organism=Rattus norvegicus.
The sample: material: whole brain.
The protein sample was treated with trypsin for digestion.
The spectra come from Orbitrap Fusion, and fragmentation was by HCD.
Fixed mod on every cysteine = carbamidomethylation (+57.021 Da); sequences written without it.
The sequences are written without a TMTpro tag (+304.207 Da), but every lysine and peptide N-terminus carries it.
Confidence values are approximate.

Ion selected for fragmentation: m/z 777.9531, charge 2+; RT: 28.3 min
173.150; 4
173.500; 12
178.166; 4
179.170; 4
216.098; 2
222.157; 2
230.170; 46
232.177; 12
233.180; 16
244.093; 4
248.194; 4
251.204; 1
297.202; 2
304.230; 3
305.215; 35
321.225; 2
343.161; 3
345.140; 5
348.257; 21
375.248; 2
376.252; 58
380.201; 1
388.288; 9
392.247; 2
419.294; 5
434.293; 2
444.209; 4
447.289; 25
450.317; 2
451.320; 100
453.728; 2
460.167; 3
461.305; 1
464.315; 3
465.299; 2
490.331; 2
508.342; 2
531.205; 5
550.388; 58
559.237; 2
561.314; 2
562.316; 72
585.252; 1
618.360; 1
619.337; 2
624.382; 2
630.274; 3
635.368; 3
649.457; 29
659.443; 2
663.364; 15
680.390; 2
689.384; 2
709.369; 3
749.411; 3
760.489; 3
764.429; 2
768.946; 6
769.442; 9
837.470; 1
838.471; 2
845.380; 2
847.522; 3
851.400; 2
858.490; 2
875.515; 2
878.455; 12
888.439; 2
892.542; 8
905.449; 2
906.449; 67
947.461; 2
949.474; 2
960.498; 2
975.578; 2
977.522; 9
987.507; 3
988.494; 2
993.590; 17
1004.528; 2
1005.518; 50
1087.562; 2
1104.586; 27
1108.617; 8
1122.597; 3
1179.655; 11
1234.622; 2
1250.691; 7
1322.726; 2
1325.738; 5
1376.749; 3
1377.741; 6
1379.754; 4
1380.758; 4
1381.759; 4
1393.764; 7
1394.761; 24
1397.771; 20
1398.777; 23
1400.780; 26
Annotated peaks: int TN = 216.098; int NE = 244.093; intact tag = 305.215; int NEV = 343.161; int TNE = 345.140; a1 = 348.257; b1 = 376.252; a2 = 419.294; y1-NH3 = 434.293; int TNEV = 444.209; b2 = 447.289; y1 = 451.320; int DTNE = 460.167; y2 = 550.388; b3 = 562.316; a4 = 635.368; y3 = 649.457; b4 = 663.364; y4-H2O = 760.489; parent-H2O++ = 768.946; parent-NH3++ = 769.442; y5-NH3 = 875.515; a6 = 878.455; b6-H2O = 888.439; y5 = 892.542; b6 = 906.449; y6-H2O = 975.578; a7 = 977.522; b7-H2O = 987.507; b7-NH3 = 988.494; y6 = 993.590; b7 = 1005.518; b8-NH3 = 1087.562; b8 = 1104.586; y7 = 1108.617; y8 = 1179.655
Sequence: AADTNEVVK - confident, 99%
Mods: only the fixed ones
Mass error: +0.4 ppm
Backbone bonds with an ion: 7 of 8
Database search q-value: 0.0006
Organism: Rattus norvegicus
Order not fixed by the main ion series: N5-E6